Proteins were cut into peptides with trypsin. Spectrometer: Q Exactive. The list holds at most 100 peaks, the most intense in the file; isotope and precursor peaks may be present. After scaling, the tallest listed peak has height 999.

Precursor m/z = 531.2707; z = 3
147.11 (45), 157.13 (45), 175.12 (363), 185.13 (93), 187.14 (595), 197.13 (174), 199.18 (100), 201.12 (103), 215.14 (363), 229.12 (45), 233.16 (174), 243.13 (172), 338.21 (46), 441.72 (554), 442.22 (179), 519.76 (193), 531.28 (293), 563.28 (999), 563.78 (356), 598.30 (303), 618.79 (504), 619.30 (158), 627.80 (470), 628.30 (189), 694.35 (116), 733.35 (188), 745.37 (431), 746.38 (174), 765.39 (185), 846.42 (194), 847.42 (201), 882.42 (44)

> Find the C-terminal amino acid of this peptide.
Arginine (R).

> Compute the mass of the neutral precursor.
The m/z less the proton mass (1.00728), all multiplied by 3, is 1590.790 Da.

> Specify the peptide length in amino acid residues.
14 residues long.

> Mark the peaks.
y1	175.12
a2	197.13
int. LE-CO	215.14
int. LE	243.13
b3	338.21
y7++	441.72
y7++ 13C	442.22
y9++	519.76
y10++	563.28
y10++ 13C	563.78
y5	598.30
y11-H2O++	618.79
y11-H2O++ 13C	619.30
y11++	627.80
y11++ 13C	628.30
y6	745.37
b8	847.42
y7	882.42

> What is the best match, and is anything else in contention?
(pyro)-QLLESGVHFGHQTR, 99%